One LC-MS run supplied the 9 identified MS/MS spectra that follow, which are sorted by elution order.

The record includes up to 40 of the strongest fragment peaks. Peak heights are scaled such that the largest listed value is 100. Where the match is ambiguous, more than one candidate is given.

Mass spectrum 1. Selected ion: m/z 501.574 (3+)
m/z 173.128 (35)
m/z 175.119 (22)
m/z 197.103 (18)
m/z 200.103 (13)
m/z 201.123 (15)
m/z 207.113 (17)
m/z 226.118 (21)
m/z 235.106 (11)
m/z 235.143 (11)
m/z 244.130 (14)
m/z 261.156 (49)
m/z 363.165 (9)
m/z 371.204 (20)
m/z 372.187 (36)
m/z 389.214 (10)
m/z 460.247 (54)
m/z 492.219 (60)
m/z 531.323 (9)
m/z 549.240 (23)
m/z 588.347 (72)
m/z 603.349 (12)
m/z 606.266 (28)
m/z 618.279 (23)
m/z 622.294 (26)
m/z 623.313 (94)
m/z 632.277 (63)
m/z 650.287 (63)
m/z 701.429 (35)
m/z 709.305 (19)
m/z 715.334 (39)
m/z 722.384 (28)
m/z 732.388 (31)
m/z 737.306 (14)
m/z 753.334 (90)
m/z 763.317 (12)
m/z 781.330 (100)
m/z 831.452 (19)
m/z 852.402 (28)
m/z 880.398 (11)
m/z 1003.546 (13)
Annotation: 781.330: b(7) | 623.313: y(5) | 753.334: a(7) | 632.277: b(6)-H2O | 650.287: b(6) | 492.219: b(4) | 460.247: y(4) | 261.156: y(2) | 372.187: y(3)-NH3 | 722.384: y(6) | 852.402: a(8) | 622.294: a(6) | 549.240: b(5) | 371.204: y(3)-H2O | 197.103: b(2)-NH3 | 207.113: internal YA-CO | 244.130: y(2)-NH3 | 200.103: internal AQ | 763.317: b(7)-H2O | 235.106: internal YA | 880.398: b(8) | 389.214: y(3) | 363.165: internal YAQ
Top candidate: GRYDGTMVYAQNK (confident)
Mods: none
Monoisotopic mass: 1501.6984 Da
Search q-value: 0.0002

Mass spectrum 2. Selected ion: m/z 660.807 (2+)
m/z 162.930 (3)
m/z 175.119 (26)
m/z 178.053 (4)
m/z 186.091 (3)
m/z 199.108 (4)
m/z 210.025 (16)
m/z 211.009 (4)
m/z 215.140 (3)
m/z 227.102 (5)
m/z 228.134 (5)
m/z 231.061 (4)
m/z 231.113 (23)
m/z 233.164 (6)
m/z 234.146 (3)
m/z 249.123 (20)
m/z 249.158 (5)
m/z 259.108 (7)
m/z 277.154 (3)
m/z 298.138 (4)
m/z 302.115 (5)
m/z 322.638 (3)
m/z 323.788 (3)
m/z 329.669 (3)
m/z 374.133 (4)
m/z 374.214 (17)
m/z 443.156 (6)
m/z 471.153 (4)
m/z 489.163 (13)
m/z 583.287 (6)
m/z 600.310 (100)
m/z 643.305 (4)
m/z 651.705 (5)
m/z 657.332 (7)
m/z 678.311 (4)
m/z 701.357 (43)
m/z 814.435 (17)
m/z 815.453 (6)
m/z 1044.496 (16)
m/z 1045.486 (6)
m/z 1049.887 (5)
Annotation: 600.310: y(5) | 701.357: y(6) | 175.119: y(1) | 249.123: a(2) | 814.435: y(7) | 374.214: y(3) | 1044.496: y(9) | 489.163: b(4)-H2O | 259.108: b(2)-H2O | 583.287: y(5)-NH3 | 227.102: internal PE | 298.138: internal PEA | 374.133: b(3)-H2O | 199.108: internal TP | 231.061: internal DD | 215.140: internal LT
Top candidate: EFDDLTPEAQR (confident)
Mods: none
Monoisotopic mass: 1319.5994 Da
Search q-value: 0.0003

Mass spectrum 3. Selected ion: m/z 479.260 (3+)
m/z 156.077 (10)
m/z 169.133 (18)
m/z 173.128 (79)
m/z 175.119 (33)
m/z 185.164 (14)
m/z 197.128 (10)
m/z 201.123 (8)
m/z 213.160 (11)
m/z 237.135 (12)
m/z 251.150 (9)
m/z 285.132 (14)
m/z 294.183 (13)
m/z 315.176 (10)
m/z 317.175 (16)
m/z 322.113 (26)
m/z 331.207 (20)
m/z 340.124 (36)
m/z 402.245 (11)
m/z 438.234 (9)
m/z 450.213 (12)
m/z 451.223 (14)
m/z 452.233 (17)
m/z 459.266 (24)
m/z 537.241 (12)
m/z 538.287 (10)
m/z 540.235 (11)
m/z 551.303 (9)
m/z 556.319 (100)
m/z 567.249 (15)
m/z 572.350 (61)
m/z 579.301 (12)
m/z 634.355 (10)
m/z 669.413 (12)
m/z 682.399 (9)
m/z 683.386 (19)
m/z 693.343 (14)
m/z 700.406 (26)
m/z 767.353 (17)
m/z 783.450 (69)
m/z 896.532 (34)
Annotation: 556.319: y(5) | 173.128: a(2) | 783.450: y(7) | 340.124: internal SDH | 896.532: y(8) | 175.119: y(1) | 322.113: internal SDH-H2O | 459.266: y(4) | 331.207: y(3) | 669.413: y(6) | 540.235: b(5) | 251.150: internal HI | 201.123: b(2)
Top candidate: SLSDHINLPQGVR (confident)
Mods: none
Monoisotopic mass: 1434.7579 Da
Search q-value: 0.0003

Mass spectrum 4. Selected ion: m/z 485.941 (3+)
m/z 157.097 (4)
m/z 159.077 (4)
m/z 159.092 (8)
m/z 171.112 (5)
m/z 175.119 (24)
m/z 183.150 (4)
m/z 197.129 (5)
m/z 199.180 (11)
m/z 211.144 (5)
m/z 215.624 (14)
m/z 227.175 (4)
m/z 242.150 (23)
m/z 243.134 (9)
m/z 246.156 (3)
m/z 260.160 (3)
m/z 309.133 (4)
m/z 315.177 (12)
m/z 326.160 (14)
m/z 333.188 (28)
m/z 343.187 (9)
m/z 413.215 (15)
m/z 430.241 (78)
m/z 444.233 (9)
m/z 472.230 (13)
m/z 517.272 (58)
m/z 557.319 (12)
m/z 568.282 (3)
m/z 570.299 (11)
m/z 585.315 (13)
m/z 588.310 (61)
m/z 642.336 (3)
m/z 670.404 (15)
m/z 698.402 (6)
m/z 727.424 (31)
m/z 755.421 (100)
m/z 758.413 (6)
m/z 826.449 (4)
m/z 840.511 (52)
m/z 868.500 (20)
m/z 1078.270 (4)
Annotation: 755.421: b(6) | 430.241: y(4) | 588.310: y(6) | 517.272: y(5) | 840.511: a(7) | 727.424: a(6) | 333.188: y(3) | 175.119: y(1) | 242.150: internal GLA | 868.500: b(7) | 413.215: y(4)-NH3 | 670.404: a(5) | 215.624: y(4)++ | 326.160: b(2)-NH3 | 585.315: b(4) | 472.230: b(3) | 557.319: y(11)++ | 315.177: y(3)-H2O | 199.180: internal LL-CO | 570.299: y(6)-H2O | 243.134: internal EL | 444.233: a(3) | 343.187: b(2) | 159.092: imm. W | 758.413: y(8) | 698.402: b(5) | 171.112: internal LG | 227.175: internal LL | 159.077: internal AS | 246.156: y(2)
Top candidate: WRELLGLASPSAR (confident)
Mods: none
Monoisotopic mass: 1454.7994 Da
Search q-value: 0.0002

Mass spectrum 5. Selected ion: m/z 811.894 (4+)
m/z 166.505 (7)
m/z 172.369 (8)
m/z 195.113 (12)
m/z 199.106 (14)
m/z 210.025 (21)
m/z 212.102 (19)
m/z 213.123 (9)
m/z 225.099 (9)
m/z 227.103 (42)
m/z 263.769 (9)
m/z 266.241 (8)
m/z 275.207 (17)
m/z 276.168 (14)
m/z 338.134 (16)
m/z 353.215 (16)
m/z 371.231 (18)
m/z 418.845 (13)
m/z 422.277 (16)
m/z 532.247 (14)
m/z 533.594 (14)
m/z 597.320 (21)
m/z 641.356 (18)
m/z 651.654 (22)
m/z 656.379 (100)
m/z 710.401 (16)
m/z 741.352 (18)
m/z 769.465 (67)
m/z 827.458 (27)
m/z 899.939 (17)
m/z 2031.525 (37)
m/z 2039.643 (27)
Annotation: 656.379: y(5) | 769.465: y(6) | 227.103: internal EP | 597.320: b(5) | 371.231: b(3) | 275.207: y(2) | 353.215: b(3)-H2O | 710.401: b(6) | 422.277: y(3) | 199.106: internal EP-CO | 225.099: internal HS
Top candidate: KIEPELQDDAEVHSHDC[Carbamidomethyl]STNGLISFFKK (probable)
Mods: carbamidomethylation on C17
Monoisotopic mass: 3243.5506 Da
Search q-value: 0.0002

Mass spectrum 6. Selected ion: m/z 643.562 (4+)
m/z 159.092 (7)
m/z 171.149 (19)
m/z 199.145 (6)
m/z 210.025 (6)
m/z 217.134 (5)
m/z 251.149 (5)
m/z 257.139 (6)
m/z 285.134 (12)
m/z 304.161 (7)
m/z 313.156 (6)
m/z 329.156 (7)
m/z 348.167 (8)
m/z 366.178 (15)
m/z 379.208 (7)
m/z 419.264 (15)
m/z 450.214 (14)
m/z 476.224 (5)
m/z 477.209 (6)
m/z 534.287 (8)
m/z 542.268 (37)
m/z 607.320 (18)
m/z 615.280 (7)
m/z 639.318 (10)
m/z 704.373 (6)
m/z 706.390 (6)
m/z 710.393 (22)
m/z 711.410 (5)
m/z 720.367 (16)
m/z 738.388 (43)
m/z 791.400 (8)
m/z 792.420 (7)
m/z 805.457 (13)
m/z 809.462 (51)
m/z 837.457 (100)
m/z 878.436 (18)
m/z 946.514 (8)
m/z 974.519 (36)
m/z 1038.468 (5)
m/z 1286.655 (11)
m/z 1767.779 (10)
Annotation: 171.149: a(2) | 878.436: y(8) | 720.367: y(6) | 419.264: y(4) | 366.178: internal HLD | 805.457: b(7) | 791.400: y(7) | 534.287: y(5) | 615.280: internal PPFGTD | 159.092: imm. W | 379.208: internal LQH | 199.145: b(2) | 1038.468: y(9)
Top candidate: VVLQHLDPPFGTDNC[Carbamidomethyl]SAWDSGKK (probable)
Mods: carbamidomethylation on C15
Monoisotopic mass: 2570.2224 Da
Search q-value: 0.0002

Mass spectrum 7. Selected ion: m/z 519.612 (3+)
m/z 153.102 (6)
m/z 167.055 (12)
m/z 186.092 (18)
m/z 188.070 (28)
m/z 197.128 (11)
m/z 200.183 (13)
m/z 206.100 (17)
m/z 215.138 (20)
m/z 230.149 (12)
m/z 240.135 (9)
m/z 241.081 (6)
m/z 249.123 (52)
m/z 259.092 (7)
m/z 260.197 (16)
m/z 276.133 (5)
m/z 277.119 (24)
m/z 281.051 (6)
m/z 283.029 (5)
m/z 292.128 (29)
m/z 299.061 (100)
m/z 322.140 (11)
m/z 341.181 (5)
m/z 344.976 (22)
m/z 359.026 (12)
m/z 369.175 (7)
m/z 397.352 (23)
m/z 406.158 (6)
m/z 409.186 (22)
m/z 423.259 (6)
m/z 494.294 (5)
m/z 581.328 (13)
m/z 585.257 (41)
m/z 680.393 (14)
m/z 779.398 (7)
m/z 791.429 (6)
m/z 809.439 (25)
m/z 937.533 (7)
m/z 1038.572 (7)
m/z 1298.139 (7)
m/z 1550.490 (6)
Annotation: 249.123: a(2) | 809.439: y(7) | 277.119: b(2) | 260.197: y(2) | 680.393: y(6) | 581.328: y(5) | 322.140: internal SAY | 1038.572: y(9) | 937.533: y(8) | 791.429: y(7)-H2O | 406.158: b(3) | 423.259: y(3) | 494.294: y(4)
Top candidate: FEEITKEVSAYIK (confident)
Mods: none
Monoisotopic mass: 1555.8134 Da
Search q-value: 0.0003

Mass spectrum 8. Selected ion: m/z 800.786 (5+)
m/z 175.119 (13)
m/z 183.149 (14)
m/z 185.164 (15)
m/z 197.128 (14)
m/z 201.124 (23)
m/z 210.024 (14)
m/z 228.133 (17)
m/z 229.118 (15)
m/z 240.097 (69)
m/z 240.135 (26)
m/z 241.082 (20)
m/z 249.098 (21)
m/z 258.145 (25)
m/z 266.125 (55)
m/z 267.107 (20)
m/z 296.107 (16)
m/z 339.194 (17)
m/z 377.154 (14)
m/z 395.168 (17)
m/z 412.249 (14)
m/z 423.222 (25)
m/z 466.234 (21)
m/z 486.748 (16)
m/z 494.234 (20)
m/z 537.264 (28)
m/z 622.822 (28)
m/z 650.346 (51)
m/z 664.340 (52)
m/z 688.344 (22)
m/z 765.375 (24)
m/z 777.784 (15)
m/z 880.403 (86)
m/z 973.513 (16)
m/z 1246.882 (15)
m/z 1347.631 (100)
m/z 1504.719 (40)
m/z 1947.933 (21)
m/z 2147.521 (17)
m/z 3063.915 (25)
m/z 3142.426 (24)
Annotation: 1347.631: y(11) | 880.403: y(7) | 266.125: internal HQ | 650.346: y(5) | 1504.719: b(14) | 622.822: b(12)++ | 537.264: y(4) | 423.222: y(3) | 258.145: y(2)-H2O | 765.375: y(6) | 201.124: internal SL | 688.344: b(13)++ | 249.098: internal HE-H2O | 466.234: b(5) | 267.107: internal HE | 494.234: internal VEHQ | 228.133: internal LN | 395.168: internal EHQ | 973.513: b(9) | 229.118: internal EV | 377.154: internal EHQ-H2O
Top candidate: AGSLHKHELAEAMEVEQEGLVEHQPLEQDDLNFEK (probable)
Mods: none
Monoisotopic mass: 3998.8956 Da
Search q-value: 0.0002

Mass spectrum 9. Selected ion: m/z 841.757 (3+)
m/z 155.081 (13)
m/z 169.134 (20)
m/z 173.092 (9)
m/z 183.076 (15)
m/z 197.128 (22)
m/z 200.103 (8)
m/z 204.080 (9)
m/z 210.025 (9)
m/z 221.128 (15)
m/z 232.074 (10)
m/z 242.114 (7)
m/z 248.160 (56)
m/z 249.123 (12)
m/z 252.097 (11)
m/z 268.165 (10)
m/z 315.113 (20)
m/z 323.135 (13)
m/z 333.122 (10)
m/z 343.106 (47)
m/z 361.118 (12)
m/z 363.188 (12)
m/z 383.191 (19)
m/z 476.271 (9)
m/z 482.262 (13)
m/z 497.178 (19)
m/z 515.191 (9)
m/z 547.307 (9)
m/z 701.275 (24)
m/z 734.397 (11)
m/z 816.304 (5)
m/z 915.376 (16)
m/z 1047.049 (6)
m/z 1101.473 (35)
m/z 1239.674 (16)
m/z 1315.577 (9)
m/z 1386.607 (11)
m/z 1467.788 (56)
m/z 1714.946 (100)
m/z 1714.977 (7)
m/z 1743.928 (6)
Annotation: 1714.946: y(16) | 248.160: y(2) | 343.106: b(3)-H2O | 197.128: internal PV | 169.134: internal PV-CO | 221.128: internal TF-CO | 183.076: b(2)-H2O | 155.081: internal PG | 361.118: b(3) | 363.188: y(3) | 249.123: internal TF | 333.122: a(3) | 232.074: internal AC[Carbamidomethyl] | 547.307: y(5) | 204.080: internal AC[Carbamidomethyl]-CO | 173.092: a(2) | 515.191: b(5)-H2O | 476.271: y(4) | 242.114: internal PGS
Top candidate: EAC[Carbamidomethyl]ATFEPGSIQYRPVGIALDTK (probable)
Mods: carbamidomethylation on C3
Monoisotopic mass: 2522.2475 Da
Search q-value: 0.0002

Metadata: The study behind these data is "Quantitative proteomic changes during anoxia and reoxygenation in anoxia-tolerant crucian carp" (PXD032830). The study asks how the proteome of the anoxia-tolerant crucian carp responds to anoxia and reoxygenation. Brain, heart and liver from fish kept in normoxia, five days of anoxia, or five days of anoxia plus one day of reoxygenation (six fish per group) were analysed by label-free proteomics. Experimental condition: organism: Carassius carassius. The peptides come from proteins digested with trypsin. Acquisition instrument: Q Exactive.